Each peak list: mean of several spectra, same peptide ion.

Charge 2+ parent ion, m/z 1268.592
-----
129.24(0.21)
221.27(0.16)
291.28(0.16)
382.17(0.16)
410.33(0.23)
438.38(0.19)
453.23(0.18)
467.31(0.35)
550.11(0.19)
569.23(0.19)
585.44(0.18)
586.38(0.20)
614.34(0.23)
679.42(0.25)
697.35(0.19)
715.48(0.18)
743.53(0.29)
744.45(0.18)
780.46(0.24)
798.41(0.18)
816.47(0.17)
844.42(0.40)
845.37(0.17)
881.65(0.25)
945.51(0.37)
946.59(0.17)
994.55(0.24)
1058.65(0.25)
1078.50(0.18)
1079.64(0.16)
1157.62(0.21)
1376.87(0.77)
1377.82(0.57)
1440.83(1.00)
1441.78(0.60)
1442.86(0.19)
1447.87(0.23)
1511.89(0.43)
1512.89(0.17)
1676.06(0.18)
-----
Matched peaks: y3 +SGK = 291.28 | y4 +M[Oxidation] = 438.38 | y5 +F = 585.44 | y7 +GT = 743.53 | y8 +T = 844.42 | y9 +T = 945.51 | y10 +L = 1058.65 | y11 +V = 1157.62 | y14 +PSV = 1440.83 | y15 +A = 1511.89 | b4 = 453.23 | b6 +M[Oxidation]D = 715.48 | y1-18 = 129.24 | b6-18 = 697.35 | b9-18 = 1078.50 | a2 = 221.27 | y7 13C = 744.45 | y8 13C = 845.37 | y9 13C = 946.59 | y14 13C = 1441.78 | y15 13C = 1512.89
Suggested sequence: TFFGM[Oxidation]DFYAPSVVLTTGTFM[Oxidation]SGK
Confidence: high, 99%
Competing matches: none in contention
Mods: oxidation on M5 and oxidation on M20; Elemental formula: C117H170N24O35S2; Calculated mass: 2535.1702 Da; Bonds covered: 12 of 22

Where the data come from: Sample source (organism): Zea mays. Method used for fragmentation: HCD. Fragment masses are of low resolution, good to about 0.5 m/z.